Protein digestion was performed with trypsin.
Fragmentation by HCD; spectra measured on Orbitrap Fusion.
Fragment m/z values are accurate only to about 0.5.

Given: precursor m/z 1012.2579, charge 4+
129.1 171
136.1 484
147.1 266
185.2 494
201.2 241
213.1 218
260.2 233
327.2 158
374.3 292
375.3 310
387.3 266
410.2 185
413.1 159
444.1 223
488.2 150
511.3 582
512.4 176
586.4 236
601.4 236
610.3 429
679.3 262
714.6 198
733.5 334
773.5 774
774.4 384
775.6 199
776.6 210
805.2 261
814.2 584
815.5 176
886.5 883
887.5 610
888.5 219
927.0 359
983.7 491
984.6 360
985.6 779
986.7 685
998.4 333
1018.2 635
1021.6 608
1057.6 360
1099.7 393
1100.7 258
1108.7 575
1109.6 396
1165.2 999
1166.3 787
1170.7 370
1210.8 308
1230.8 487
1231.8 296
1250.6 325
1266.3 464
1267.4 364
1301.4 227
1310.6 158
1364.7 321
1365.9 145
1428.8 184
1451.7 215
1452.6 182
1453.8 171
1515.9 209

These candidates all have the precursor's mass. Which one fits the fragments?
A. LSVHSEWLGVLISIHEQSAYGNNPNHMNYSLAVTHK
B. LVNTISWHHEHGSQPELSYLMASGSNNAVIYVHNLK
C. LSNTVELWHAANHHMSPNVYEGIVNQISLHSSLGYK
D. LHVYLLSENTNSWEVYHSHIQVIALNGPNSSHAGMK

The answer is B, LVNTISWHHEHGSQPELSYLMASGSNNAVIYVHNLK. Count of matched b and y ions: 7 for A, 26 for B, 6 for C and 6 for D.

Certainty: 99%
Peaks accounted for:
129.1	y1-18
136.1	Imm-Y
147.1	y1
185.2	a2
213.1	b2
260.2	y2
327.2	b3
374.3	y3
387.3	y6^2
410.2	b4-18
444.1	y7^2
511.3	y4
512.4	y4+i
610.3	y5
773.5	y6
774.4	y6+i
886.5	y7
887.5	y7+i
927.0	b16^2
983.7	b17^2
985.6	y8
1099.7	b19-18^2
1108.7	b19^2
1165.2	b20^2
1170.7	y10
1210.8	y22^2
1230.8	b21^2
1266.3	b22^2
1428.8	y13
1515.9	y14